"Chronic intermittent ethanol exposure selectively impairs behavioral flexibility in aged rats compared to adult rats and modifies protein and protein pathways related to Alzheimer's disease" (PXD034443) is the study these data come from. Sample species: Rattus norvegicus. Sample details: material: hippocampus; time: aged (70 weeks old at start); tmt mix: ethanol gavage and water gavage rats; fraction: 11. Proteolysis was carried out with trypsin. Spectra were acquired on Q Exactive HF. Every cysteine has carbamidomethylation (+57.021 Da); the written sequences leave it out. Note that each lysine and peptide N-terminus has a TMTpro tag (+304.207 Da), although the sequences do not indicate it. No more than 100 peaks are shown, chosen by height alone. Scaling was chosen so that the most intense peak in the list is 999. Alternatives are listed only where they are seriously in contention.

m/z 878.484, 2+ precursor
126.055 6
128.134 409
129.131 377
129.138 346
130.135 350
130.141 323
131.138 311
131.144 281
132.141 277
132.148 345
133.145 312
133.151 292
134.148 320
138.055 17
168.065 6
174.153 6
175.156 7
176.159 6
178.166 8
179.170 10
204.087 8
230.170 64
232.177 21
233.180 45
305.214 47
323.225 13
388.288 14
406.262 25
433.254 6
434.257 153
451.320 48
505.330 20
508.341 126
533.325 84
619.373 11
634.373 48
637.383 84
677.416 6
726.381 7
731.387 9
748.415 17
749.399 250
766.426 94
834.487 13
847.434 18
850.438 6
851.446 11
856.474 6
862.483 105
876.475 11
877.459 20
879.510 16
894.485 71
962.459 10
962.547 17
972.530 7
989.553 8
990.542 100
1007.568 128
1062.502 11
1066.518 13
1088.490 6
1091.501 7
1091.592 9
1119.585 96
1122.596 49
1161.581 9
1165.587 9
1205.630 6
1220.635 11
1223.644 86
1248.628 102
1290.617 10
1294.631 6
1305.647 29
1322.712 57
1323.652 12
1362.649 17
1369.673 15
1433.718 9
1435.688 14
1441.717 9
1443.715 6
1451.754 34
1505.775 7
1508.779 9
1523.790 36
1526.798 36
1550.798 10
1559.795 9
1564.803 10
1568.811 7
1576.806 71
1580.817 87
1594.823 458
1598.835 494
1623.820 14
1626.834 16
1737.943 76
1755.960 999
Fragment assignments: 128.134 tag reporter, 129.131 tag reporter, 129.138 tag reporter, 130.135 tag reporter, 130.141 tag reporter, 131.138 tag reporter, 131.144 tag reporter, 132.141 tag reporter, 132.148 tag reporter, 133.145 tag reporter, 133.151 tag reporter, 134.148 tag reporter, 305.214 intact tag, 406.262 a1, 434.257 b1, 451.320 y1, 505.330 a2, 508.341 y2, 533.325 b2, 619.373 y3-H2O, 634.373 b3, 637.383 y3, 731.387 b4-H2O, 748.415 y4-H2O, 749.399 b4, 766.426 y4, 834.487 a5, 862.483 b5, 876.475 y5-H2O, 894.485 y5, 962.547 a6, 972.530 b6-H2O, 989.553 y6-H2O, 990.542 b6, 1007.568 y6, 1091.592 a7, 1119.585 b7, 1122.596 y7, 1205.630 y8-H2O, 1220.635 a8, 1223.644 y8, 1248.628 b8, 1305.647 b9, 1322.712 y9, 1755.960 parent
Hits:
  EVTDLQEEGK: 0.99
Matched intensity: 79%
Bonds covered: 9 of 9
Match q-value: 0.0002
Measured neutral mass: 1754.953 Da
Stretches of unproven order: none